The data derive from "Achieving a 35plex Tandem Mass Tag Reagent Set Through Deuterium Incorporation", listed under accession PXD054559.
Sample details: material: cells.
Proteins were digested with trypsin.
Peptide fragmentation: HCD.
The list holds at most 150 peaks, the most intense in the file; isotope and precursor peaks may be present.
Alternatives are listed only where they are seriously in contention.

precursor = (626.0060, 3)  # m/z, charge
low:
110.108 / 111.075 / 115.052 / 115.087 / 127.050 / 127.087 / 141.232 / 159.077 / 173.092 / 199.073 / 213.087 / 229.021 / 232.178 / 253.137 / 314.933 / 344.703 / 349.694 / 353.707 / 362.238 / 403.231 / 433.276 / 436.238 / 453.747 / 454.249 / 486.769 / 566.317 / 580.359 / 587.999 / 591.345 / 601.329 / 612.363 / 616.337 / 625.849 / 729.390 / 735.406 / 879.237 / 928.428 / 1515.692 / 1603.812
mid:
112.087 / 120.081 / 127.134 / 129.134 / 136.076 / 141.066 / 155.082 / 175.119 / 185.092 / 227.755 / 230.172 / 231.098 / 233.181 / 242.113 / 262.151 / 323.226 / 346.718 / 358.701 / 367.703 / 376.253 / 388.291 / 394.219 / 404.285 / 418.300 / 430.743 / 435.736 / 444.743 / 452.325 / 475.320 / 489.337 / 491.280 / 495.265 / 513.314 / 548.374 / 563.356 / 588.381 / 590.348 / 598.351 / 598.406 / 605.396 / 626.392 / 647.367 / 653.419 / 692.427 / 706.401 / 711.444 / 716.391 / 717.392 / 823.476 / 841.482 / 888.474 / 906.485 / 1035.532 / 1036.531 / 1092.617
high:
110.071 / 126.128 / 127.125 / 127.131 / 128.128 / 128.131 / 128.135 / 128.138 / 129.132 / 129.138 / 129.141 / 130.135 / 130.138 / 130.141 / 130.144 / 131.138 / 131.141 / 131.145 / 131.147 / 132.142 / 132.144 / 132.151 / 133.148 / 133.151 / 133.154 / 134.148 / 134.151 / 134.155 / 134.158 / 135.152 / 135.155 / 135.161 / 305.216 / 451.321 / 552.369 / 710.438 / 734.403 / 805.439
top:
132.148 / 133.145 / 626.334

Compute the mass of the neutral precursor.
Applying (m/z − 1.00728) × 3 yields 1874.996 Da.

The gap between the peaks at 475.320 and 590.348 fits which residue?
Gap 115.028: aspartate (D), residue mass 115.027.

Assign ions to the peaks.
126.128 reporter ion
127.125 reporter ion
127.131 reporter ion
127.134 reporter ion
128.128 reporter ion
128.131 reporter ion
128.135 reporter ion
128.138 reporter ion
129.132 reporter ion
129.134 reporter ion
129.138 reporter ion
129.141 reporter ion
130.135 reporter ion
130.138 reporter ion
130.141 reporter ion
130.144 reporter ion
131.138 reporter ion
131.141 reporter ion
131.145 reporter ion
131.147 reporter ion
132.142 reporter ion
132.144 reporter ion
132.148 reporter ion
132.151 reporter ion
133.145 reporter ion
133.148 reporter ion
133.151 reporter ion
133.154 reporter ion
134.148 reporter ion
134.151 reporter ion
134.155 reporter ion
134.158 reporter ion
135.152 reporter ion
135.155 reporter ion
135.161 reporter ion
305.216 intact tag
346.718 y4-H2O++
404.285 b1
451.321 y1
452.325 y1 13C
475.320 b2
552.369 y2
590.348 b3
647.367 b4
653.419 y3
692.427 y4-H2O
710.438 y4
711.444 y4 13C
716.391 b5-H2O
717.392 b5-H2O 13C
734.403 b5
735.406 b5 13C
805.439 b6
823.476 y5-H2O
841.482 y5
888.474 b7-H2O
906.485 b7
1035.532 b8
1036.531 b8 13C

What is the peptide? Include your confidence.
[+304.2071]-VADGSATEMGTTK[+304.2071]
Conf.: 0.99

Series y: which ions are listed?
y1, y2, y3, y4 and y5.

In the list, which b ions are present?
b1, b2, b3, b4, b5, b6, b7 and b8.

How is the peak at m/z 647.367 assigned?
m/z: 647.367 | Ion: b4 | Description: the first 4 residues (VADG), charge 1+

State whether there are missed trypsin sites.
It has none.